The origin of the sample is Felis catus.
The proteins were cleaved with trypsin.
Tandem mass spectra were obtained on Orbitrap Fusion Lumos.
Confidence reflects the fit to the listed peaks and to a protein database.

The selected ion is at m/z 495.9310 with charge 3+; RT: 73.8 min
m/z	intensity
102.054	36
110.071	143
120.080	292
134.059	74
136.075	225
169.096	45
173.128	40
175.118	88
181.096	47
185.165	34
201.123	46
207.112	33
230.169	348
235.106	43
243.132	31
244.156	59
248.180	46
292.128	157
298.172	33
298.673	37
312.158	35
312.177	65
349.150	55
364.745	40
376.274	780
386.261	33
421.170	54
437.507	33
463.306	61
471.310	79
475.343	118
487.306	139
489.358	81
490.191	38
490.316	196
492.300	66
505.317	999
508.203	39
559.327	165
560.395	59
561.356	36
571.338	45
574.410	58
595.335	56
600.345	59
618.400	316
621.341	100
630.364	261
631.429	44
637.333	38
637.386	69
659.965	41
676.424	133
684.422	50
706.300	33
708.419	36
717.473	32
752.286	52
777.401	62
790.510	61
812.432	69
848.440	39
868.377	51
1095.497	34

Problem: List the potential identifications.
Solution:
1. YQESFNVIEK(+229.16), confident

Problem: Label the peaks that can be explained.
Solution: Imm-E at 102.054, Imm-F at 120.080, Imm-Y at 136.075, int SF-CO at 207.112, cleaved tag at 230.169, int SF at 235.106, int IE at 243.132, y(2)-H2O^2+ at 244.156, b(2) at 292.128, int SFN at 349.150, y(1) at 376.274, b(3) at 421.170, y(2)-H2O at 487.306, b(4)-H2O at 490.191, y(2) at 505.317, b(4) at 508.203, y(3) at 618.400, y(4) at 717.473, b(6)-NH3 at 752.286, b(7) at 868.377

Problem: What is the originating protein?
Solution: Enoyl-CoA hydratase 1 (ECH1, A0ABI8AAK7), residues 141 to 150.

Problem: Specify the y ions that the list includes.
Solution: y1, y2, y3 and y4.